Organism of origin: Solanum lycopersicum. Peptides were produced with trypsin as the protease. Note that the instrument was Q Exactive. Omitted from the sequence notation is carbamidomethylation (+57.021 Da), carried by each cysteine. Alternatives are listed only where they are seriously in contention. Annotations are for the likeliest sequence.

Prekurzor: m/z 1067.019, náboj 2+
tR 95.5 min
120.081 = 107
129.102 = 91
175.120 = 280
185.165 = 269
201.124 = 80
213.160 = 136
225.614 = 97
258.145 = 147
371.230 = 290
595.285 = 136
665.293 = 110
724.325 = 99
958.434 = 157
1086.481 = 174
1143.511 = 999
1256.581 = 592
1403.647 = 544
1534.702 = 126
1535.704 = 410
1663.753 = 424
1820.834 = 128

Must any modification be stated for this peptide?
No modification to report.

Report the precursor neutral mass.
The expression (m/z − 1.00728) × 2 evaluates to 2132.023 Da.

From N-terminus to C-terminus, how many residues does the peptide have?
A total of 18 residues.

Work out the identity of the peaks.
175.120	y1
595.285	y4
724.325	y5
958.434	y7
1086.481	y8
1143.511	y9
1256.581	y10
1403.647	y11
1534.702	y12
1663.753	y13
213.160	b2
371.230	b4
185.165	a2
201.124	internal VT
258.145	internal VTG
120.081	F immonium

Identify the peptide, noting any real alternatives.
IVTGVEMFIGQAYEQYER
Confidence: 99%